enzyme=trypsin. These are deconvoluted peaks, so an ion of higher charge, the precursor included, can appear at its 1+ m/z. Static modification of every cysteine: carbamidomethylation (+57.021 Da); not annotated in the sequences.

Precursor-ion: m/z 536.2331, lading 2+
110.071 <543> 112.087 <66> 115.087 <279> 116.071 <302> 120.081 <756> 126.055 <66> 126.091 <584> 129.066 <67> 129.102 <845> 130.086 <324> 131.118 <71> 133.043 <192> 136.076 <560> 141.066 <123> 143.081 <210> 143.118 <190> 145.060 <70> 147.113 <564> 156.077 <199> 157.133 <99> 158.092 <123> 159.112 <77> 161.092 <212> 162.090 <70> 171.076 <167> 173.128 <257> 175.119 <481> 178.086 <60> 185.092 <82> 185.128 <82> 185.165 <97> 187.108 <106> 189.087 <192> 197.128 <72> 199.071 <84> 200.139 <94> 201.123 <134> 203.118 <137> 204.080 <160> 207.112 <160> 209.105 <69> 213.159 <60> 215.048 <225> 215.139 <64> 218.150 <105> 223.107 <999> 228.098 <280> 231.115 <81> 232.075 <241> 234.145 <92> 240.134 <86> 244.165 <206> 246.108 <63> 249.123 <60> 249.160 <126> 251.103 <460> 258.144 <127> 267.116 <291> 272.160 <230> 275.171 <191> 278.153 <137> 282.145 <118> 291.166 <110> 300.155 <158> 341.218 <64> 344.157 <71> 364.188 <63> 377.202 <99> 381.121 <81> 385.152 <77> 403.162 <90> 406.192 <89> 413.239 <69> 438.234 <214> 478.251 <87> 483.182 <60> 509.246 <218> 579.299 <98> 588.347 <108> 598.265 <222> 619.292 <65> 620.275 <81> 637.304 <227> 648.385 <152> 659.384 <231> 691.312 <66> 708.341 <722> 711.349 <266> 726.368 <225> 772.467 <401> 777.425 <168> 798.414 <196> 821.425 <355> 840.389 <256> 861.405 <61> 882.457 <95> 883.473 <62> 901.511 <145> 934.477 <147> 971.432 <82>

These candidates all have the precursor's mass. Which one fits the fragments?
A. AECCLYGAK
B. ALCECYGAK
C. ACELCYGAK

Choice C (ACELCYGAK).

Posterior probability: 99%
Ions assigned: 129.102 is y1-H2O | 130.086 is y1-NH3 | 133.043 is imm(C(cam)) | 136.076 is imm(Y) | 147.113 is y1 | 200.139 is y2-H2O | 201.123 is y2-NH3 | 204.080 is a2 | 218.150 is y2 | 232.075 is b2 | 258.144 is y3-NH3 | 275.171 is y3 | 438.234 is y4 | 598.265 is y5 | 711.349 is y6 | 840.389 is y7